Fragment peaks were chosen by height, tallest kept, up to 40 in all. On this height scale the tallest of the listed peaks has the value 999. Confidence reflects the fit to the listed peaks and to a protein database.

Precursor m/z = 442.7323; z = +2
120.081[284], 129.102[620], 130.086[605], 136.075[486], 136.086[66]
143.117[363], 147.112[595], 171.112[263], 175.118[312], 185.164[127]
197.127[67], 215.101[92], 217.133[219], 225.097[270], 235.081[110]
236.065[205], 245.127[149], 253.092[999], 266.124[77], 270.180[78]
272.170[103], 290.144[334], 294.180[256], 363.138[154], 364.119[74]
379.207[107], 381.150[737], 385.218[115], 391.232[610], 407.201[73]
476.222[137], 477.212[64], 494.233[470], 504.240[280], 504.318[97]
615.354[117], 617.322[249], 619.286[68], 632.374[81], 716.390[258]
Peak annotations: y1 (147.11) | y2 (294.18) | y3 (391.23) | y4 (504.32) | y5 (632.37) | y6++ (385.22) | b2 (253.09) | b3 (381.15) | b4 (494.23) | y1-H2O (129.10) | y1-NH3 (130.09) | b2-H2O (235.08) | b3-H2O (363.14) | b3-NH3 (364.12) | b4-H2O (476.22) | b4-NH3 (477.21) | a2 (225.10) | internal PF-CO (217.13) | internal PF (245.13) | internal HQ (266.12) | internal HQL (379.21) | imm(F) (120.08)
Leading candidate: DHQLPFK [99%]
Modified residues: none; Elemental formula: C41H61N11O11; Calculated monoisotopic mass: 883.4552 Da; Explained intensity: 66%; Bond coverage: 6 of 6; Protein: tRNA (guanine(37)-N(1))-methyltransferase (Trmt5, Q9D0C4); Location: 206-212; Taxon: Mus musculus; Measured neutral mass: 883.450 Da; Order not fixed by the main ion series: none

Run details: Source species: Mus musculus. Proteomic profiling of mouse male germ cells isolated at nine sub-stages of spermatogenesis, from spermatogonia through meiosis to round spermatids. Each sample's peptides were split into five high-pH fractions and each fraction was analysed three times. Proteins were proteolysed with trypsin. Acquired on Q Exactive HF with HCD.